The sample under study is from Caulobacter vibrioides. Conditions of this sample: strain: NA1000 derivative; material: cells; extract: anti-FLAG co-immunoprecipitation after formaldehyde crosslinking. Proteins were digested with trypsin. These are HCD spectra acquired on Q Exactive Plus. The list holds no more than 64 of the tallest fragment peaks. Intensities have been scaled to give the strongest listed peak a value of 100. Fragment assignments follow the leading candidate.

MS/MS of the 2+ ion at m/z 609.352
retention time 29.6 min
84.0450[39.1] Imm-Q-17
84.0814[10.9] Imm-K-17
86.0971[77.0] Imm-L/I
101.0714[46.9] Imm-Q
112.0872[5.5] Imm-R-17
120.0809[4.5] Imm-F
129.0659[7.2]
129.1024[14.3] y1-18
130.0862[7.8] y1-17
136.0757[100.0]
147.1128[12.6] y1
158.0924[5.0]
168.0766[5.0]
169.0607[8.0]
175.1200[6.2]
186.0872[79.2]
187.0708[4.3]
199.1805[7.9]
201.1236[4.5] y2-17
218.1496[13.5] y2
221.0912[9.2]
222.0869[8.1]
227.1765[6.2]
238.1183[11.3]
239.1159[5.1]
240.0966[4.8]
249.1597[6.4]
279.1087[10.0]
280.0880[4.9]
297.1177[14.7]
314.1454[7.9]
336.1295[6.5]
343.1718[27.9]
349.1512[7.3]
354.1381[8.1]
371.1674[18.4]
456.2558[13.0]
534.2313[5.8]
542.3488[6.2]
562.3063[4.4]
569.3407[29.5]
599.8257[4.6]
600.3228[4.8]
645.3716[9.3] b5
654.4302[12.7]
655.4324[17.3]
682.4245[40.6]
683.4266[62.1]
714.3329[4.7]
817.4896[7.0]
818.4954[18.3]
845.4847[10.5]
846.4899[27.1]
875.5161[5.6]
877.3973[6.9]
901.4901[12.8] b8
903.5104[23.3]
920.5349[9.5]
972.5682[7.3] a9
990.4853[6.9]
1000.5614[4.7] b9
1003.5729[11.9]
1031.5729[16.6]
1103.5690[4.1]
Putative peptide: RFLLDQAGVAK (confidence 90%)
Theoretical neutral mass: 1216.6928 Da; Explained intensity: 27%; Protein match: Alanine--tRNA ligase (alaS, Q9A5C1); Neutral mass: 1216.689 Da